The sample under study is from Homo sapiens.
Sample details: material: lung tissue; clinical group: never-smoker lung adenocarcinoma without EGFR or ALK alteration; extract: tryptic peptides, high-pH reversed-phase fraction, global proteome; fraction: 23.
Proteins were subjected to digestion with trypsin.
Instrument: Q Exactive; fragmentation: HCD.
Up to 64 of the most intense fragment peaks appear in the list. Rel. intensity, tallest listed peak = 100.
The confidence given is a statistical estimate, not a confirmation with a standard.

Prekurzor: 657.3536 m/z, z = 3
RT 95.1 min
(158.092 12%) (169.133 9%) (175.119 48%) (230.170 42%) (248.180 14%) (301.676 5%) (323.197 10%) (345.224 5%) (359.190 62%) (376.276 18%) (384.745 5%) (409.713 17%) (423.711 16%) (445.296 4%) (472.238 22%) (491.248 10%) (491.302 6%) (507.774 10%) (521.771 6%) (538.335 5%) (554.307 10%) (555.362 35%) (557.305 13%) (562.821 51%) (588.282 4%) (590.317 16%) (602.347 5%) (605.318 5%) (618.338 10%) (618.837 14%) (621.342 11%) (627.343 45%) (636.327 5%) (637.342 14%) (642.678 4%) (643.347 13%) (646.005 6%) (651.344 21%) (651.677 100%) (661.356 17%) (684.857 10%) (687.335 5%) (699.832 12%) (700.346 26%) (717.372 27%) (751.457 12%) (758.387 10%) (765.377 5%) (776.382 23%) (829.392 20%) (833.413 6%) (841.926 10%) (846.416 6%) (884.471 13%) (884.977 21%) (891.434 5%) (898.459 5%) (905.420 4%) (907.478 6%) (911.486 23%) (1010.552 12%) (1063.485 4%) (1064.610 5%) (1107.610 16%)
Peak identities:
158.09: y1-NH3
175.12: y1
230.17: cleaved tag
301.68: b3^2
345.22: y3
359.19: b4^2
384.75: y7^2
423.71: b5^2
472.24: b6^2
521.77: b7^2
538.34: y5-NH3
554.31: y10-NH3^2
555.36: y5
562.82: y10^2
602.35: b3
618.34: y11-H2O^2
618.84: y11-H2O^2 isotope
627.34: y11^2
651.34: precursor-H2O^3
651.68: precursor-NH3^3
684.86: y12^2
699.83: b10-NH3^2
700.35: b4-NH3
717.37: b4
751.46: y7-NH3
829.39: b5-NH3
833.41: b13-NH3^2
841.93: b13^2
846.42: b5
911.49: y8-NH3
1010.55: y9-NH3
1107.61: y10-NH3
Top hit: [TMT6plex]-TRDDEPVC[Carbamidomethyl]GRPLGIR
Probability: 0.99
Molecular formula: C79[13C]4H141N26[15N]O26S
Calculated mass: 1969.0366 Da
Matched intensity: 69%
Bonds covered: 10 of 14
Protein: Adipocyte plasma membrane-associated protein (APMAP, Q9HDC9)
Precursor neutral mass: 1969.039 Da